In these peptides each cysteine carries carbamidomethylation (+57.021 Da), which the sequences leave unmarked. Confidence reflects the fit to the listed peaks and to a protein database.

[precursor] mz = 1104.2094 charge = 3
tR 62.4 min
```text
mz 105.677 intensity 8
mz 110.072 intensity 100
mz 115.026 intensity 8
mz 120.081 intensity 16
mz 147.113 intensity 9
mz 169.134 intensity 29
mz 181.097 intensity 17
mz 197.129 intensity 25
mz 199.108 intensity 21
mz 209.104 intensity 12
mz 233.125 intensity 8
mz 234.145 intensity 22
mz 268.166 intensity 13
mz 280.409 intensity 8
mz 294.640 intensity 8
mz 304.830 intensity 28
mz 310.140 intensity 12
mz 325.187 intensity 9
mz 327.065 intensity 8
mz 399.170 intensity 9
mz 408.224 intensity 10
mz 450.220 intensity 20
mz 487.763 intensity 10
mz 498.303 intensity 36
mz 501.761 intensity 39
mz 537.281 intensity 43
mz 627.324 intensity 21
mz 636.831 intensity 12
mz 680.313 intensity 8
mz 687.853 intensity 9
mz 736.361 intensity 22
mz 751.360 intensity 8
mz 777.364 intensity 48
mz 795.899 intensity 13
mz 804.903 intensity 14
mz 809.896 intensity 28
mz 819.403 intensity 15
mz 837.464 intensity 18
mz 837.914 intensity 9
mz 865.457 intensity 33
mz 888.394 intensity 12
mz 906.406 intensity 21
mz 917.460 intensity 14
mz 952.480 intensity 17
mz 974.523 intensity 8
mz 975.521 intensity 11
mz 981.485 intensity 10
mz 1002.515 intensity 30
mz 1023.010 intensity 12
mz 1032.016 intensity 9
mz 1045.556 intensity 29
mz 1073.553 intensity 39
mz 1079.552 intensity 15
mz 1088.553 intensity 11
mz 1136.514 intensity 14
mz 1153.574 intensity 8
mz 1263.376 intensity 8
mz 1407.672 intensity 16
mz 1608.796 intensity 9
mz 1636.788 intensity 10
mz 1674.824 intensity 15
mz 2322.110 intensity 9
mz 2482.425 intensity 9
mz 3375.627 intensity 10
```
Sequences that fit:
1) RLIDYGFHAPTMSFPVAGTLMVEPTESESK | 90%
Modified residues: none | Calculated mass: 3309.6050 Da | Error: +0.4 ppm | Share of listed intensity explained: 76% | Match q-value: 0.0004 | From protein: Glycine dehydrogenase (decarboxylating) (gcvP, Q8XD33)
Ion assignments: 110.072 (immonium H) | 120.081 (immonium F) | 147.113 (y1+) | 169.134 (int PV-CO) | 181.097 (int PT-H2O) | 197.129 (int PV) | 199.108 (int PT) | 209.104 (int HA) | 234.145 (y2+) | 268.166 (int PVA) | 325.187 (int PVAG) | 450.220 (y4+) | 498.303 (b4+) | 501.761 (b8++) | 537.281 (b9++) | 627.324 (b11-H2O++) | 680.313 (y6+) | 736.361 (b13-H2O++) | 777.364 (y7+) | 809.896 (b14-H2O++) | 837.464 (a7+) | 837.914 (y16++) | 865.457 (b7+) | 888.394 (y8-H2O+) | 906.406 (y8+) | 952.480 (b17++) | 974.523 (a8+) | 1002.515 (b8+) | 1023.010 (b19-NH3++) | 1045.556 (a9+) | 1073.553 (b9+) | 1079.552 (b20-NH3++) | 1136.514 (y10+) | 1153.574 (b21++) | 1407.672 (y13+) | 1608.796 (a14+) | 1636.788 (b14+) | 1674.824 (y16+)

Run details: The biological material was derived from Escherichia coli. Sample details: strain: K-12 BW25113; material: cell lysate (soluble high molecular weight proteome); treatment: crosslinked with disuccinimidyl suberate; extract: SEC fractions pooled, SCX and hSAX fractionation; fraction: SCX 18, hSAX 10. The proteins underwent trypsin digestion. Mass spectrometer used: Q Exactive.